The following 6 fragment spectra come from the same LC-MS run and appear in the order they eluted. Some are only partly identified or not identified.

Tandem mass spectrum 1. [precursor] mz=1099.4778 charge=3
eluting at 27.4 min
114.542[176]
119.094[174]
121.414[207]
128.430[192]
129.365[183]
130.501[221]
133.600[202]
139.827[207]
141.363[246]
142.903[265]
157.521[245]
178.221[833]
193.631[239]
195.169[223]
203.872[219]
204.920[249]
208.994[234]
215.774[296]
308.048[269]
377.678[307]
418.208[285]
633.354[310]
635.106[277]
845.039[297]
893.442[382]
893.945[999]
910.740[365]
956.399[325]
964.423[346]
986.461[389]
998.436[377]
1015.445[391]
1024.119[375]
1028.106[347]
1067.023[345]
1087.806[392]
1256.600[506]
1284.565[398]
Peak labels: no assignments
Peptide call: unassigned

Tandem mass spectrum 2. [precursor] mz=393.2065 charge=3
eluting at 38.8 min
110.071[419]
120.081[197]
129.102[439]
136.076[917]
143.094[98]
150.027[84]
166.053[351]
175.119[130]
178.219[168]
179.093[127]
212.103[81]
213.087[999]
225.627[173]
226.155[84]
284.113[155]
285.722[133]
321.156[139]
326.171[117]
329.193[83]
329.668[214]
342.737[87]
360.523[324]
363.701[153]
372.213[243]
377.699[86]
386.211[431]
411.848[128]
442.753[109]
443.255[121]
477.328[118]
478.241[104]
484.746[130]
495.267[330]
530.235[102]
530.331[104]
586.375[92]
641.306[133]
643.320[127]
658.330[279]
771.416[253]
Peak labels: 166.053 y1 +M(+15.99), 495.267 b4, 658.330 b5 +Y, 329.668 b5 2+, 771.416 b6 +L, 386.211 b6 2+, 442.753 b7 2+ +L, 478.241 b4-NH3, 641.306 b5-NH3, 321.156 b5-NH3 2+, 377.699 b6-NH3 2+, 530.235 int TQHY, 110.071 imm. H, 136.076 imm. Y, 443.255 b7 2+ iso1
Peptide call: KTQHYLLQM(+15.99) (confidence 95%)

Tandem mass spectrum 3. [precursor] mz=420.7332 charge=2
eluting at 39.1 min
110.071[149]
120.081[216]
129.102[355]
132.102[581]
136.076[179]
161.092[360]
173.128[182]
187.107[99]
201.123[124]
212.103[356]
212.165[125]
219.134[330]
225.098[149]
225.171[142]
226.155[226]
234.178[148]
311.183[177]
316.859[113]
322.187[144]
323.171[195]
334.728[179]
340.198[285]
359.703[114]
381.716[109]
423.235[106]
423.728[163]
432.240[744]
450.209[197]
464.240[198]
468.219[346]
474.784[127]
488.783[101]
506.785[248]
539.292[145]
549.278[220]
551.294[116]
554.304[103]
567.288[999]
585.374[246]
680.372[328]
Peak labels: 161.092 y2 +AA, 225.098 b2 +SH, 468.219 b5 +GSV, 567.288 b6 +V, 680.372 b7 +I, 450.209 b5-H2O, 549.278 b6-H2O, 539.292 a6, 110.071 imm. H
Peptide call: SHGSVVIAA (confidence 85%); else something else (confidence 15%)

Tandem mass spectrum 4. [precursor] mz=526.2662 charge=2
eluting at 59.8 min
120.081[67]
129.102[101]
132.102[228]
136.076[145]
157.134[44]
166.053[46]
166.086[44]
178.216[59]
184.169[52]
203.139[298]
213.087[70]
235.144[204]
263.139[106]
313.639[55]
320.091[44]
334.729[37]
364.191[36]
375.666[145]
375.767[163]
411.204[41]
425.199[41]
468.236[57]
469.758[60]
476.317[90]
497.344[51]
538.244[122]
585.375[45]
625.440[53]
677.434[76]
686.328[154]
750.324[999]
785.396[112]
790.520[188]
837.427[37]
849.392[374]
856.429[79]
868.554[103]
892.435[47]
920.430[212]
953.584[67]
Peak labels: 132.102 y1 +L, 203.139 y2 +A, 538.244 b4, 750.324 b6 +PD, 375.666 b6 2+, 849.392 b7 +V, 425.199 b7 2+, 920.430 b8 +A, 686.328 b6-CH4SO, 785.396 b7-CH4SO, 856.429 b8-CH4SO, 892.435 a8, 213.087 int PD, 120.081 imm. F
Peptide call: M(+15.99)RFSPDVAL (confidence 85%); else something else (confidence 15%)

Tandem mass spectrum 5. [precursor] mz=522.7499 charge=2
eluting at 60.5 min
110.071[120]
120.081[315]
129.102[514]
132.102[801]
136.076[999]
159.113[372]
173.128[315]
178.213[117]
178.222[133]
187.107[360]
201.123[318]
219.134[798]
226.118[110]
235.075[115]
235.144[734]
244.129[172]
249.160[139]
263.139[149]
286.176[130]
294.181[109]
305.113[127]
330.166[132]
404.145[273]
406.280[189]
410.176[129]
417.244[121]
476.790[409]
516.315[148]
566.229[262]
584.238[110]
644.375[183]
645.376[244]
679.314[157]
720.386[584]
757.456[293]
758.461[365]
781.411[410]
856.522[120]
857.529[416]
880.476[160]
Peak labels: 132.102 y1 +L, 219.134 y2 +S, 263.139 b2 +VY, 410.176 b3 +M(+15.99), 584.238 b5 +SS, 201.123 y2-H2O, 330.166 y3-H2O, 566.229 b5-H2O, 679.314 b6-H2O, 235.144 a2, 136.076 imm. Y
Peptide call: VYM(+15.99)SSIESL (confidence 95%)

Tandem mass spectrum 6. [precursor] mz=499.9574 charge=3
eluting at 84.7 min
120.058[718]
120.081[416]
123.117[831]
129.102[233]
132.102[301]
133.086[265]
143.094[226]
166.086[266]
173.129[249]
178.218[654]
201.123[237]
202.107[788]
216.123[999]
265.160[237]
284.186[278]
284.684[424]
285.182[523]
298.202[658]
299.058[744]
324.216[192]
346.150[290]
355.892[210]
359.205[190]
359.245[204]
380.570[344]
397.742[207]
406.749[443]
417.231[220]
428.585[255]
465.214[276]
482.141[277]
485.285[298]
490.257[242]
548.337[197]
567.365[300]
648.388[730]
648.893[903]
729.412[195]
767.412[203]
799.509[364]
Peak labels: no assignments
Peptide call: no peptide assigned

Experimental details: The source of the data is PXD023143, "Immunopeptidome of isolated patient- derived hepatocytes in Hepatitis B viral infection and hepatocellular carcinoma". The sample analysed here came from Homo sapiens. Conditions of this sample: extract: HLA-I bound peptides (immunoprecipitation). No protease digestion was performed before the peptides were measured. Instrument: Orbitrap Fusion Lumos, HCD.